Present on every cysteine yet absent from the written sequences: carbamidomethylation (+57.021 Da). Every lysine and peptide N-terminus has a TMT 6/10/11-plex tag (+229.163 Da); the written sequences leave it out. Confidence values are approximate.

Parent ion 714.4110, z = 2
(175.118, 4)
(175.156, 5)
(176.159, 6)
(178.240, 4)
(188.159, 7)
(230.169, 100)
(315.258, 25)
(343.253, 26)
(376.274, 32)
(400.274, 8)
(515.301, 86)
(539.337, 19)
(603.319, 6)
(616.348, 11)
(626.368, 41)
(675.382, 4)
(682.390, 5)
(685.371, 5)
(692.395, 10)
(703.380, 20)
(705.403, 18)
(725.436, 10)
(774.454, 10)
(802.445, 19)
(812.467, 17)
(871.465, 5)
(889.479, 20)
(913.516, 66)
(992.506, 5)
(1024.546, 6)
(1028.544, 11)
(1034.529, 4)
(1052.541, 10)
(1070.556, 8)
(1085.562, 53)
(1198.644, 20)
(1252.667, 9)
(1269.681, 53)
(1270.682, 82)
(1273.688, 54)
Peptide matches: {"IGDTSVSYK": "99%"}
Chemical formula: C58[13C]8H108N12[15N]2O20
Precursor mass error: +0.1 ppm
Share of listed intensity explained: 69%
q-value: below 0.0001
Order taken from the database: none
Annotation:
230.169: intact tag
315.258: a1
343.253: b1
376.274: y1
400.274: b2
515.301: b3
539.337: y2
616.348: b4
626.368: y3
675.382: a5
685.371: b5-H2O
703.380: b5
705.403: p-H2O++
725.436: y4
774.454: a6
802.445: b6
812.467: y5
871.465: b7-H2O
889.479: b7
913.516: y6
1024.546: a8
1028.544: y7
1034.529: b8-H2O
1052.541: b8
1085.562: y8

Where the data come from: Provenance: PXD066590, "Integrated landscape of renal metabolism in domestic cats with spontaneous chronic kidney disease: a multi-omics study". The sample was obtained from Felis catus. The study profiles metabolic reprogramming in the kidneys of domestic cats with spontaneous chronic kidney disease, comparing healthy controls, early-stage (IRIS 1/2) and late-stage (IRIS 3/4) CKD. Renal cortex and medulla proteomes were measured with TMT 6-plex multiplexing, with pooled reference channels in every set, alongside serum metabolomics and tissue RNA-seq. Recorded for this sample: material: kidney cortex. Digestion of the proteins employed trypsin. For these measurements the instrument was Orbitrap Fusion Lumos.